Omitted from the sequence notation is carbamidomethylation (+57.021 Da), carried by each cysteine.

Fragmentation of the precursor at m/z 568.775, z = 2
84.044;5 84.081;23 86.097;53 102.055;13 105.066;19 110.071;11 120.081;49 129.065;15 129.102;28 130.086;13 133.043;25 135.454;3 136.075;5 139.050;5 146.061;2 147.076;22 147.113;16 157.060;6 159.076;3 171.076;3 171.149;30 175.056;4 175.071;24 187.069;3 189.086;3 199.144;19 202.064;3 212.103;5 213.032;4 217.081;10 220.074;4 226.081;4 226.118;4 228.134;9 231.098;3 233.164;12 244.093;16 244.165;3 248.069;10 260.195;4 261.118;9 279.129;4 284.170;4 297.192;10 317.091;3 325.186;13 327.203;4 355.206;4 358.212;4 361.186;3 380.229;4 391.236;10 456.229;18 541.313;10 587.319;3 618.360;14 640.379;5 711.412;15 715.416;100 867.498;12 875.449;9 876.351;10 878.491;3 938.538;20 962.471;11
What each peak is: 147.113 y1 +K, 260.195 y2 +L, 391.236 y3 +M, 618.360 y6 +GGI, 715.416 y7 +P, 358.212 y7^2, 875.449 y8 +C, 962.471 y9 +S, 175.071 b2 +SS, 129.102 y1-18, 130.086 y1-17, 157.060 b2-18, 244.093 b3-18, 147.076 a2, 212.103 internal PGG, 228.134 internal GGI, 325.186 internal PGGI, 456.229 internal PGGIM, 84.081 immonium K-17, 86.097 immonium L/I, 133.043 immonium C(cam)
Possible identities:
  SSSCPGGIMLK, 0.99
Mods: only the fixed ones
Molecular formula: C46H81N13O16S2
Theoretical neutral mass: 1135.5366 Da
Explained intensity: 53%
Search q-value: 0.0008

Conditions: Protease for the digest: trypsin. Spectra from Q Exactive Plus.